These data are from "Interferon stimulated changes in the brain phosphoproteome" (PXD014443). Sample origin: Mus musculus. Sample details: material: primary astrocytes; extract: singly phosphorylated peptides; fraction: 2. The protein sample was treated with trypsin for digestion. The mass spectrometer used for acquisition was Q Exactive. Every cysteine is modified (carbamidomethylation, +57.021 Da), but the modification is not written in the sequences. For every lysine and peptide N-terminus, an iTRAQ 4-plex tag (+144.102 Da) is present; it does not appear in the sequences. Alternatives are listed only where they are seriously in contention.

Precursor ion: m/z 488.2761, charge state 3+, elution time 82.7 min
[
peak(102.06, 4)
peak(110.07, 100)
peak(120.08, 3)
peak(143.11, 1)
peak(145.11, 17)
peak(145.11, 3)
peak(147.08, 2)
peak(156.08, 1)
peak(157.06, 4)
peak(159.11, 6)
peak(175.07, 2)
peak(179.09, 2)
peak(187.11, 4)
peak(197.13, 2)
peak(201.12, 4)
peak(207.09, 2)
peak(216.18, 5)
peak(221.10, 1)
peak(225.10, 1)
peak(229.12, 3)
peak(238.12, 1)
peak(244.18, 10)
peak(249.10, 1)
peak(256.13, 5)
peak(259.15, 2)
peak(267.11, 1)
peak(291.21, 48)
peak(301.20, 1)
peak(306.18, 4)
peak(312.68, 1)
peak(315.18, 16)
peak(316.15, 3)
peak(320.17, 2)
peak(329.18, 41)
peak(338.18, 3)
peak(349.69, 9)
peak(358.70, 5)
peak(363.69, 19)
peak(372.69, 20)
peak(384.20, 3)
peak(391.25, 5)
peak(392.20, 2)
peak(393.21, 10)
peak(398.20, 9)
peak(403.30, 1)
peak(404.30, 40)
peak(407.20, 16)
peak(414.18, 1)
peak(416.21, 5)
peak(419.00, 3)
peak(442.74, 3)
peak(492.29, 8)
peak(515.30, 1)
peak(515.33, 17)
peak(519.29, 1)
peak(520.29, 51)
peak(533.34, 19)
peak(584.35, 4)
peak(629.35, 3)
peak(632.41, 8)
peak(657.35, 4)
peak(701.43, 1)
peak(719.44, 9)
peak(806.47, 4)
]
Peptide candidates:
1. VFEHSSVELK (confidence 99%)
Mods: only the fixed ones
Calculated mass: 1461.8071 Da
Intensity explained: 87%
Bond coverage: 9 of 9
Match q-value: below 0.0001
From protein: S-formylglutathione hydrolase (Esd, Q9R0P3)
Position in protein: 18-27
Organism: Mus musculus
Neutral mass: 1461.806 Da
Fragment assignments: 102.06 imm(E); 110.07 imm(H); 120.08 imm(F); 145.11 intact tag; 147.08 internal SS-CO; 157.06 internal SS-H2O; 159.11 internal SV-CO; 175.07 internal SS; 187.11 internal SV; 201.12 internal VE-CO; 207.09 internal HS-H2O; 216.18 a1; 225.10 internal HS; 229.12 internal VE; 244.18 b1; 249.10 internal EH-H2O; 267.11 internal EH; 291.21 y1; 315.18 y7 3+; 316.15 internal SVE; 320.17 b4-H2O 2+; 329.18 b4 2+; 363.69 b5-H2O 2+; 372.69 b5 2+; 391.25 b2; 404.30 y2; 407.20 b6-H2O 2+; 414.18 internal FEH; 416.21 b6 2+; 492.29 a3; 515.33 y3-H2O; 520.29 b3; 533.34 y3; 629.35 a4; 632.41 y4; 657.35 b4; 701.43 y5-H2O; 719.44 y5; 806.47 y6